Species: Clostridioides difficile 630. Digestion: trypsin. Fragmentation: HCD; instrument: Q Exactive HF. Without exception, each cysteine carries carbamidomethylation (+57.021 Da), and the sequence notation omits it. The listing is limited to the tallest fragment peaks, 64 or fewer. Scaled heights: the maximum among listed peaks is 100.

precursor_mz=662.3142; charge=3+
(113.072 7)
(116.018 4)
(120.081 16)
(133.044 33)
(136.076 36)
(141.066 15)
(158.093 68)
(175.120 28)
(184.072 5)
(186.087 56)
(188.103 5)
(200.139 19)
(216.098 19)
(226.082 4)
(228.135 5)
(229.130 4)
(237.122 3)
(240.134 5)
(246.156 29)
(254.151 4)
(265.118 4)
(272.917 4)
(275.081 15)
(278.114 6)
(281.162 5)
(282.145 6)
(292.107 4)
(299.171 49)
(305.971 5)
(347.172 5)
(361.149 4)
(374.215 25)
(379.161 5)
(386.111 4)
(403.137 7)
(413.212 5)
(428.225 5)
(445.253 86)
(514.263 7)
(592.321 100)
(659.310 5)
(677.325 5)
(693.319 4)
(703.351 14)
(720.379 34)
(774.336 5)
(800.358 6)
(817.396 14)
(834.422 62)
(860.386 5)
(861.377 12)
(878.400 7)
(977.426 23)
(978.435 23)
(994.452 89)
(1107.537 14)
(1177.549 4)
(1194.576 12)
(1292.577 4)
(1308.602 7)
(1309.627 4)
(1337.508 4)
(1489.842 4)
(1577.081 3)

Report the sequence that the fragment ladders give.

Charge 3+ and m/z 662.3142 put the neutral mass of the precursor at 1983.921 Da.

y series, reading in from the C-terminus, initial value water plus a proton (19.018):
y1 175.120: +156.102 = R
y2 246.156: +71.036 = A
y3 374.215: +128.059 = Q
y4 445.253: +71.038 = A
y5 592.321: +147.068 = F
y6 720.379: +128.058 = Q
y7 834.422: +114.043 = N
y8 994.452: +160.030 = C(+57.02)
y9 1107.537: +113.085 = L/I
y10 1194.576: +87.039 = S
y11 1308.602: +114.026 = N
MH+ exceeds the last y ion by 676.33, corresponding to an unassigned stretch

b-ion series, N-terminus onward, starting at 1.007 (a proton):
b2 186.087: +185.080 = perhaps A + N, or G + Q (order unknown)
b3 299.171: +113.084 = L/I
b4 413.212: +114.041 = N
b5 514.263: +101.051 = T
b6 677.325: +163.062 = Y
b8 878.400: +201.075 = perhaps N + S (order unknown)

So far the sequence reads [gap 185.080]LNTYNSLCNQFAQAR, with masses in place of the unread parts. L is written for L/I.

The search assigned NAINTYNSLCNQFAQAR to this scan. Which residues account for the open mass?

185.080 = NA (calculated 185.080)
Peptide mass: 1983.922 Da (calculated).

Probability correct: 99%
Explained peaks: Imm-F = 120.081 | Imm-C(cam) = 133.044 | Imm-Y = 136.076 | a2 = 158.093 | y1 = 175.120 | b2 = 186.087 | int(NT-CO) = 188.103 | int(IN-CO) = 200.139 | int(NT) = 216.098 | int(IN) = 228.135 | y2-NH3 = 229.130 | int(TY-CO) = 237.122 | y2 = 246.156 | int(TY) = 265.118 | int(CN) = 275.081 | int(YN) = 278.114 | b3-H2O = 281.162 | b3-NH3 = 282.145 | b3 = 299.171 | int(QFA) = 347.172 | int(NTY-H2O) = 361.149 | y3 = 374.215 | int(NTY) = 379.161 | int(CNQ) = 403.137 | b4 = 413.212 | y4-NH3 = 428.225 | y4 = 445.253 | b5 = 514.263 | y5 = 592.321 | b6-H2O = 659.310 | b6 = 677.325 | y6-NH3 = 703.351 | y6 = 720.379 | b7-NH3 = 774.336 | y7-NH3 = 817.396 | y7 = 834.422 | b8-H2O = 860.386 | b8-NH3 = 861.377 | b8 = 878.400 | y8-NH3 = 977.426 | y8-NH3 13C = 978.435 | y8 = 994.452 | y9 = 1107.537 | y10-NH3 = 1177.549 | y10 = 1194.576 | y11 = 1308.602